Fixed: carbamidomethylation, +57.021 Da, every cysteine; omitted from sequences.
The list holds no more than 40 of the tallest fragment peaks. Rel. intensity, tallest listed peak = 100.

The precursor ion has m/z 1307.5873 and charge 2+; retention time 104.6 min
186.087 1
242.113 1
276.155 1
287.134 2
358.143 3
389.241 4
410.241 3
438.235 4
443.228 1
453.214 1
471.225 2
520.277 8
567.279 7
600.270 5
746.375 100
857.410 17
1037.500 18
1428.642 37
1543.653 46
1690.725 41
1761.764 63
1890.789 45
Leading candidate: ANTPSGPVEAFDFDEYQPEMLEK, 99%
Modified residues: none
Calculated monoisotopic mass: 2613.1581 Da
Precursor mass error: +0.7 ppm
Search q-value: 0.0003
Taxon: Homo sapiens
Termini: one end was not made by the enzyme
Order not fixed by the main ion series: A1-N2, P4-S5, G6-V8, F13-E15, Y16-Q17, P18-E19, E22-K23
Matched peaks:
| m/z | ion |
|---|---|
| 276.155 | y2 |
| 389.241 | y3 |
| 520.277 | y4 |
| 746.375 | y6 |
| 1037.500 | y8 |
| 1428.642 | y11 |
| 1543.653 | y12 |
| 1690.725 | y13 |
| 1761.764 | y14 |
| 1890.789 | y15 |
| 186.087 | b2 |
| 287.134 | b3 |
| 471.225 | b5 |
| 857.410 | y7-NH3 |
| 453.214 | b5-H2O |
| 242.113 | int(PSG) |
| 358.143 | int(PEM) |
| 438.235 | int(PSGPV) |
| 567.279 | int(PSGPVE) |
| 600.270 | int(PEMLE) |

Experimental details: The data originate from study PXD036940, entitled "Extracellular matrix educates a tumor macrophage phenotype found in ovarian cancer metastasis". The biological material was derived from Homo sapiens. The study asks whether the tumor extracellular matrix directly educates tumor-associated macrophage phenotypes in ovarian cancer omental metastasis. Patient metastatic tissues were decellularized, and their ECM composition was profiled by ECM-focused proteomics; these profiles were grouped into ECM composition groups and related to disease score and immune cell counts. Monocytes were then cultured on the decellularized tissues. The sample: clinical group: ovarian cancer metastasis; extract: ECM enrichment, urea solubilization, trypsin digest. The peptides come from proteins digested with trypsin. MS used: Q Exactive.